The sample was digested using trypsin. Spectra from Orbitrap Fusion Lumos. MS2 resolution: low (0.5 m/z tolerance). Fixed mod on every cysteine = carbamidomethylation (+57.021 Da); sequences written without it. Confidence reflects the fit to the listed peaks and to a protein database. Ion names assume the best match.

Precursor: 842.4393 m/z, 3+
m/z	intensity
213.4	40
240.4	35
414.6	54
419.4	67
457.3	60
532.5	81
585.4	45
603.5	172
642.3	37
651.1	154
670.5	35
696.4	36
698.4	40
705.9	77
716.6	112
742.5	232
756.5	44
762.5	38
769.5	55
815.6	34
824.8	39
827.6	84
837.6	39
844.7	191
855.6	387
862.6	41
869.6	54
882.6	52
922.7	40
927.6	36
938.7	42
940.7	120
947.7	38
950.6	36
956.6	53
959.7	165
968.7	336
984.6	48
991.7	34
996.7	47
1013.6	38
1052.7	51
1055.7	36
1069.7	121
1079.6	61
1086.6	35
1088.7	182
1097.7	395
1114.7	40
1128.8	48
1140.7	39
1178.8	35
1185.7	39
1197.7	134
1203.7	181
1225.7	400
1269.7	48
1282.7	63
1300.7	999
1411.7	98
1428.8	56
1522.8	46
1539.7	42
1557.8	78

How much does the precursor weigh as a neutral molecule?
Mass (neutral) 2524.296 Da, computed as (m/z − 1.00728) × 3.

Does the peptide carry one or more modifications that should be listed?
No reportable modification.

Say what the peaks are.
419.4 [y3], 532.5 [y4], 603.5 [y5], 716.6 [y6], 844.7 [y7], 959.7 [y8], 1088.7 [y9], 1203.7 [y10], 1300.7 [y11], 651.1 [y11²⁺], 1428.8 [y12], 1557.8 [y13], 1128.8 [y19²⁺], 742.5 [b7], 855.6 [b8], 968.7 [b9], 1097.7 [b10], 1225.7 [b11], 585.4 [y5-H2O], 1185.7 [y10-H2O], 1411.7 [y12-NH3], 837.6 [b8-H2O], 940.7 [a9], 1069.7 [a10], 1197.7 [a11]

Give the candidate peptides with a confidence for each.
GLVSRNDLIEQPDEDQLALLMR
Confidence in the match: 99%
Close rivals: none in contention

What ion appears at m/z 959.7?
m/z 959.7 is identified as y8, representing the last 8 residues (DQLALLMR), charge 1+.

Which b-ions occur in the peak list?
b7, b8, b9, b10 and b11.